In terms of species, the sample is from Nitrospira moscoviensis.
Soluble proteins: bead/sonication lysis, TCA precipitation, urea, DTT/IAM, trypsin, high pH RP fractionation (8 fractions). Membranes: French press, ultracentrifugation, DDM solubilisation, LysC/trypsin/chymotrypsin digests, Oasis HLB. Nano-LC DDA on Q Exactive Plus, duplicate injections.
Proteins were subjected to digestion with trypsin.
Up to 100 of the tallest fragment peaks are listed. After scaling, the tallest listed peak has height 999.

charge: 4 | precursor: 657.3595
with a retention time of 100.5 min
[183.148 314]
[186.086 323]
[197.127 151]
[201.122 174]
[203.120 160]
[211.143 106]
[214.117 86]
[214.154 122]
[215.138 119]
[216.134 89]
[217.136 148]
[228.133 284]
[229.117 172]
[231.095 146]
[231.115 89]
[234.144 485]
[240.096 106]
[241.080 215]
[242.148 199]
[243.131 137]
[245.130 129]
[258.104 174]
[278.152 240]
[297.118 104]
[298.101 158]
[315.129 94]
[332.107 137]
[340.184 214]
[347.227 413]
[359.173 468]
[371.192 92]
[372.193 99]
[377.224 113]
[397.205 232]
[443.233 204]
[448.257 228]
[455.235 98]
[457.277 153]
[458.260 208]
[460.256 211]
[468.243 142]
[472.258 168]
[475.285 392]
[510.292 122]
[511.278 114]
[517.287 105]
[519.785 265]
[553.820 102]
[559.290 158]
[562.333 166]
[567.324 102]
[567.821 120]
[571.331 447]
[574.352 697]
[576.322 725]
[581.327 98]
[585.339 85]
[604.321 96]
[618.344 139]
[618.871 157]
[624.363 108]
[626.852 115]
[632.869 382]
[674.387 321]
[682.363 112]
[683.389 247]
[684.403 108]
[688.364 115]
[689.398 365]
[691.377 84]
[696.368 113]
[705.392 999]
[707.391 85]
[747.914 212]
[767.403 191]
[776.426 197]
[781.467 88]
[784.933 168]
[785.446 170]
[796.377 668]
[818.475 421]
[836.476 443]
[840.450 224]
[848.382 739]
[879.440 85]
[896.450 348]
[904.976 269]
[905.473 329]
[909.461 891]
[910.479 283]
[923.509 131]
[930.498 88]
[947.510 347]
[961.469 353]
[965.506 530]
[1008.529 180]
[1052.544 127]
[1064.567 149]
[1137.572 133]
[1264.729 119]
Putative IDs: {"RQSAKPIEQLLTEGQELMVQISK": "99%"}
Elemental formula: C113H196N32O37S
Cleavages seen: 17 of 22
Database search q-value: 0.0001
Protein match: Ribonuclease G (rng, A0A0K2G8M1)
Position in protein: 100-122
Taxon: Nitrospira moscoviensis
Precursor neutral mass: 2625.409 Da
Residues the ladder does not order: R1-S3, P6-I7, E8-Q9, S22-K23
Peak identities: y6 at 705.392, b10^2 at 576.322, y5 at 574.352, y2 at 234.144, MVQ internal at 359.173, b5 at 571.331, y7 at 818.475, y3 at 347.227, y4 at 475.285, b11^2 at 632.869, b16-17^2 at 896.450, y8 at 947.510, b16^2 13C at 905.473, b12-18^2 at 674.387, b16^2 at 904.976, b9^2 at 519.785, b12^2 at 683.389, b15^2 at 840.450, PIE internal at 340.184, b13^2 at 747.914, y4-17 at 458.260, b4 at 443.233, b14^2 at 776.426, LMVQ internal at 472.258, y4-18 at 457.277, PIEQ internal at 468.243, b10-18^2 13C at 567.821, b11 at 1264.729, y6-17 at 688.364, b9-17^2 at 511.278, b11-17^2 at 624.363, EGQ-18 internal at 297.118, b10-18^2 at 567.324, b3 at 372.193, PIEQL internal at 581.327, EGQ internal at 315.129, IEQ internal at 371.192, y2-18 at 216.134, y8-17 at 930.498, b7 at 781.467
Likely also present: KPEPESAGLVEFLQAVMK/3 at m/z 658.35, with y2 at 278.152, y4 at 448.257, y6 at 689.398, b8 at 796.377, b9 at 909.461, y8 at 965.506, b10 at 1008.529, b11 at 1137.572